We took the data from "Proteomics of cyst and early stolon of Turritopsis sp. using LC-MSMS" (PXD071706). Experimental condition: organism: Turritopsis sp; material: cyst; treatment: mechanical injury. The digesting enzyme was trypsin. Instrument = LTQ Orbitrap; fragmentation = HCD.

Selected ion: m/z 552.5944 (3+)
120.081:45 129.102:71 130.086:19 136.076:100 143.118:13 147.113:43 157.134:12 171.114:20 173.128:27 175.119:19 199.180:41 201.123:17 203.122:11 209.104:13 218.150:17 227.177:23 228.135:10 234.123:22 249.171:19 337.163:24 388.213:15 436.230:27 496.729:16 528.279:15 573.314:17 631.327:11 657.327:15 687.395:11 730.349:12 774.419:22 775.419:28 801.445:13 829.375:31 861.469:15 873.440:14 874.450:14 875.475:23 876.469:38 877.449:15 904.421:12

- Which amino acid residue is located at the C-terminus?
  The residue is lysine (K).

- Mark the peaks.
  147.113 y1 +K, 218.150 y2 +A, 528.279 y4 +FY, 657.327 y5 +E, 496.729 y8++ +DGY, 209.104 b2 +AH, 337.163 b3 +Q, 436.230 b4 +V, 129.102 y1-H2O, 130.086 y1-NH3, 201.123 y2-NH3, 120.081 immonium F, 136.076 immonium Y

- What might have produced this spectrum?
  AHQVVEDGYEFYAK
Reliability: 0.85
Also possible: AHQVVEDGYEFFSK - 0.15

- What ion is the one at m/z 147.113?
  The ion observed at m/z 147.113 is y1. It represents the last residue (K), charge 1+.